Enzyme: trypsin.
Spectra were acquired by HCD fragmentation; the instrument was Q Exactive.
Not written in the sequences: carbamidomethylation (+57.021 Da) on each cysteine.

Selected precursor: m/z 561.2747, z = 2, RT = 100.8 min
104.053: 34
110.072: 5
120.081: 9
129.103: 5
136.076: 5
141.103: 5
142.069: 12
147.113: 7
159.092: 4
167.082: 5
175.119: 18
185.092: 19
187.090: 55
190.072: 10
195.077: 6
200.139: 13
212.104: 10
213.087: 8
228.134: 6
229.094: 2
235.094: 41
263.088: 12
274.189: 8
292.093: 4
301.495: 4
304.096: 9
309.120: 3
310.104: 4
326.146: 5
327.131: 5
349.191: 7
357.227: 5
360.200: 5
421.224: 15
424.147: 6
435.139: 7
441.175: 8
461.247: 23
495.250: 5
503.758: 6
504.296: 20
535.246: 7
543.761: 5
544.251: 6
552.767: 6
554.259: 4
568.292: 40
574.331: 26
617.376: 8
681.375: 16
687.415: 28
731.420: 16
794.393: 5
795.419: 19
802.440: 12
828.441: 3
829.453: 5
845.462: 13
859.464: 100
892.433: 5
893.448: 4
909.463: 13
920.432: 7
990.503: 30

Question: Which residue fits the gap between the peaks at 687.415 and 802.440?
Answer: Observed difference: 115.025. Matching residue: aspartate (D). Residue mass: 115.027.

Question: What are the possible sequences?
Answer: MMGDLLTNAR
Confidence in the match: very high

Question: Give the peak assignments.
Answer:
  859.464 y8
  235.094 a2
  104.053 imm. M
  990.503 y9
  687.415 y6
  574.331 y5
  461.247 y4
  175.119 y1
  802.440 y7
  263.088 b2
  304.096 internal MGD
  435.139 b4
  552.767 precursor-17^2
  360.200 y3
Likely also present: DPNNLFM(ox)VR, 2+, precursor 561.27. Ions: b2 213.087, y2 274.189, b3 327.131, y3 421.224, b4 441.175, b5 554.259, y4 568.292, y5 681.375, y6 795.419, y7 909.463